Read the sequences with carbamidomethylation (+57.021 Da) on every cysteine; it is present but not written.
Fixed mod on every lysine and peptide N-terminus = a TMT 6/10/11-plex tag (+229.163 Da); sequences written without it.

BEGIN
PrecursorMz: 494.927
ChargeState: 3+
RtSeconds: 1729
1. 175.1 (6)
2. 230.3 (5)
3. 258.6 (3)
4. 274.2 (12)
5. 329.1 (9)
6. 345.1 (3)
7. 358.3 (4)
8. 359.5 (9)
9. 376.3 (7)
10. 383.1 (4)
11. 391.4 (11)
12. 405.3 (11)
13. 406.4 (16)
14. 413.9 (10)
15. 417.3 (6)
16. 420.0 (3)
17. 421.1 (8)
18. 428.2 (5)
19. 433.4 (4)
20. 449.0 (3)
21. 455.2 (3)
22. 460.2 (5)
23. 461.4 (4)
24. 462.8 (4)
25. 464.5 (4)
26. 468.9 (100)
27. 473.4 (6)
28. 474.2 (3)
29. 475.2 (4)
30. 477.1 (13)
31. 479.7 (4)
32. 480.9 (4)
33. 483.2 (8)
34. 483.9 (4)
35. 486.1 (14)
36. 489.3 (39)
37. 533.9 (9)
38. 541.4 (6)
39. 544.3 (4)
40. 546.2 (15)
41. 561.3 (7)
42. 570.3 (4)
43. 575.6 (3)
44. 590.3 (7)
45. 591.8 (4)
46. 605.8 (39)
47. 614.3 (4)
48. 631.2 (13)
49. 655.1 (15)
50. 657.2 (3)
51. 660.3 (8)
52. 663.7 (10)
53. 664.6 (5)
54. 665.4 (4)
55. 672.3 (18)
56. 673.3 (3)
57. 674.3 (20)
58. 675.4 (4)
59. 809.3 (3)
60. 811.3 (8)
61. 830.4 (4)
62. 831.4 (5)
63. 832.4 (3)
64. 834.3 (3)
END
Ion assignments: b5++ at 468.9 | y5 at 674.3 | b3 at 672.3 | y6++ at 406.4 | y4 at 546.2 | b8++ at 655.1 | b4++ at 405.3 | b6++ at 533.9 | y6 at 811.3 | b7++ at 590.3 | y1 at 175.1 | y3 at 417.3 | y5 M+1 at 675.4 | b1 at 358.3 | b2 at 544.3 | b4 at 809.3 | b3 M+1 at 673.3
Candidates:
1. QWQHQELER | 99%
Modified residues: only the fixed ones
Elemental formula: C62[13C]4H100N19[15N]O19
Matched intensity: 42%
Bond coverage: 8 of 8
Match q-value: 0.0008
From protein: Rho guanine nucleotide exchange factor 18 (ARHGEF18, Q6ZSZ5)
Position in protein: 1075-1083
Precursor neutral mass: 1481.759 Da
Order not fixed by the main ion series: none

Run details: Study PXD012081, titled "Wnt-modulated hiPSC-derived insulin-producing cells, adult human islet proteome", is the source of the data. This sample is of Homo sapiens origin. Sample conditions: run type: fraction series; material: hiPSC-derived pancreatic endocrine cells and adult pancreatic islets (mixed in TMT pool); extract: basic pH reversed-phase peptide fraction. Digested with trypsin. Instrument used: Orbitrap Fusion. Fragmentation used: CID. Low-resolution MS/MS; allow 0.5 m/z on fragment masses.